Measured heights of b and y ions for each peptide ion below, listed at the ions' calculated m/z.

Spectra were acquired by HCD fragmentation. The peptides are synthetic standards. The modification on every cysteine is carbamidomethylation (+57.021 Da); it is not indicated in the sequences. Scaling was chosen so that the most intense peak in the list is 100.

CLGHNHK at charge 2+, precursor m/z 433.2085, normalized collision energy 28
147.1128,36.0 [y1]
274.1220,21.0 [b2]
284.1717,19.0 [y2]
331.1435,19.0 [b3]
353.1932,8.0 [y6++]
360.1557,5.0 [b6++]
398.2146,17.0 [y3]
535.2736,19.0 [y4]
592.2950,100.0 [y5]
705.3791,7.0 [y6]
719.3042,15.0 [b6]

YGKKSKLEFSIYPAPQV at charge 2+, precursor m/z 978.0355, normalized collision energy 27
246.1448,5.0 [y2]
343.1976,100.0 [y3]
414.2347,5.0 [y4]
477.2820,3.0 [b4]
511.2875,45.0 [y5]
674.3508,15.0 [y6]
722.8954,7.0 [b12++]
771.4218,5.0 [b13++]
805.4930,5.0 [b7]
806.9403,13.0 [b14++]
855.4667,5.0 [b15++]
919.4960,10.0 [b16++]
934.5356,6.0 [b8]
1081.6040,6.0 [b9]
1168.6361,4.0 [b10]
1281.7201,15.0 [b11]
1444.7834,43.0 [b12]
1612.8734,29.0 [b14]

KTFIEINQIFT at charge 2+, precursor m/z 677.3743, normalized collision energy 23
120.0655,7.0 [y1]
230.1499,2.0 [b2]
267.1339,100.0 [y2]
377.2183,2.0 [b3]
380.2180,3.0 [y3]
423.7396,5.0 [b7++]
487.7689,58.0 [b8++]
490.3024,16.0 [b4]
508.2766,3.0 [y4]
544.3110,39.0 [b9++]
617.8452,16.0 [b10++]
619.3450,10.0 [b5]
622.3195,5.0 [y5]
732.4291,18.0 [b6]
735.4036,2.0 [y6]
846.4720,8.0 [b7]
864.4462,3.0 [y7]
974.5306,62.0 [b8]
1087.6146,93.0 [b9]
1234.6830,4.0 [b10]

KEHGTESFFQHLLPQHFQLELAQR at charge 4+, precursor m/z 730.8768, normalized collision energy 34
175.1190,41.0 [y1]
258.1448,17.0 [b2]
303.1775,7.0 [y2]
374.2146,21.0 [y3]
385.1774,5.0 [b7++]
395.2037,19.0 [b3]
458.7116,8.0 [b8++]
487.2987,40.0 [y4]
532.2458,10.0 [b9++]
571.3093,42.0 [y9++]
577.3214,17.0 [y14+++]
616.3413,61.0 [y5]
635.3386,7.0 [y10++]
639.6516,5.0 [b16+++]
664.8046,37.0 [b11++]
682.3155,8.0 [b6]
683.8649,88.0 [y11++]
688.6744,4.0 [b17+++]
721.3466,37.0 [b12++]
729.4254,81.0 [y6]
740.4070,43.0 [y12++]
747.0639,4.0 [y18+++]
777.8886,40.0 [b13++]
796.9490,13.0 [y13++]
826.4150,5.0 [b14++]
857.4839,100.0 [y7]
865.4785,24.0 [y14++]
873.4432,9.0 [b22+++]
888.4541,10.0 [y22+++]
890.4443,39.0 [b15++]
916.4159,24.0 [b8]
929.5078,4.0 [y15++]
931.4683,5.0 [y23+++]
958.9738,5.0 [b16++]
1004.5524,81.0 [y8]
1032.5079,4.0 [b17++]
1063.4844,17.0 [b9]
1141.6113,21.0 [y9]
1191.5430,27.0 [b10]
1263.6481,5.0 [y21++]
1269.6698,7.0 [y10]
1366.7227,44.0 [y11]
1479.8066,8.0 [y12]
1554.7699,4.0 [b13]

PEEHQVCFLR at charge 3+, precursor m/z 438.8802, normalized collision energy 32
175.1190,37.0 [y1]
227.1026,9.0 [b2]
247.1057,11.0 [b4++]
288.2030,16.0 [y2]
298.1547,3.0 [y4++]
311.1350,39.0 [b5++]
356.1452,12.0 [b3]
360.6692,3.0 [b6++]
435.2714,35.0 [y3]
480.2476,22.0 [y7++]
493.2041,32.0 [b4]
544.7689,3.0 [y8++]
595.3021,100.0 [y4]
609.2902,7.0 [y9++]
621.2627,15.0 [b5]
694.3705,54.0 [y5]
720.3311,3.0 [b6]
822.4291,29.0 [y6]
959.4880,3.0 [y7]

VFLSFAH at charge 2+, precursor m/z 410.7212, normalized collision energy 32
156.0768,100.0 [y1]
227.1139,31.0 [y2]
247.1441,15.0 [b2]
374.1823,8.0 [y3]
461.2143,26.0 [y4]
574.2984,24.0 [y5]
721.3668,8.0 [y6]

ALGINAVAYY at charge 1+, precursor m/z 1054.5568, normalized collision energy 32
182.0812,3.8 [y1]
185.1284,22.6 [b2]
242.1499,100.0 [b3]
345.1445,22.6 [y2]
355.2340,30.2 [b4]
416.1816,3.8 [y3]
469.2769,56.6 [b5]
540.3140,86.8 [b6]
639.3824,24.5 [b7]
710.4196,9.4 [b8]
873.4828,1.9 [b9]

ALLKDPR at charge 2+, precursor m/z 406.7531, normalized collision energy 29
175.1190,10.0 [y1]
185.1284,9.0 [b2]
272.1717,100.0 [y2]
298.2125,3.0 [b3]
314.6925,1.0 [y5++]
426.3075,1.0 [b4]
515.2936,3.0 [y4]
541.3344,19.0 [b5]
628.3777,5.0 [y5]